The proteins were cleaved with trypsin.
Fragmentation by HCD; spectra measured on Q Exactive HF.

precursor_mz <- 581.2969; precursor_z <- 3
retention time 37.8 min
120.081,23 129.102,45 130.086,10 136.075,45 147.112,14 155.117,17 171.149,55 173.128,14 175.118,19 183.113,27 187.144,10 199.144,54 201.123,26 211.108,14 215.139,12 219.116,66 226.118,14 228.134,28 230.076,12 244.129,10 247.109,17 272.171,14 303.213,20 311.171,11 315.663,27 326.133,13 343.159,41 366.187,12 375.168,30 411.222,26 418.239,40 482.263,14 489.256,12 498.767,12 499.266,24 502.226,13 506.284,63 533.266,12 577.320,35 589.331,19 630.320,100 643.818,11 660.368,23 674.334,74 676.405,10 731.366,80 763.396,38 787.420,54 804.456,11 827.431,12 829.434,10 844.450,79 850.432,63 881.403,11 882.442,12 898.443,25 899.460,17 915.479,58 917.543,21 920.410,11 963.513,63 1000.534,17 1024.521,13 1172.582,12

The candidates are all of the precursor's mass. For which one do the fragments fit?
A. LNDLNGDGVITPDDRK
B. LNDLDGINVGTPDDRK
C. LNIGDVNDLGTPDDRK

Answer: A

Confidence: 99%
Interpreted peaks:
* 129.102 = y1-H2O
* 130.086 = y1-NH3
* 147.112 = y1
* 211.108 = b2-NH3
* 228.134 = b2
* 230.076 = int GDG
* 303.213 = y2
* 315.663 = y5^2
* 326.133 = b3-NH3
* 343.159 = b3
* 366.187 = y6^2
* 418.239 = y3
* 533.266 = y4
* 630.320 = y5
* 643.818 = y12^2
* 731.366 = y6
* 844.450 = y7
* 881.403 = b9-NH3
* 1000.534 = y9
* 1172.582 = y11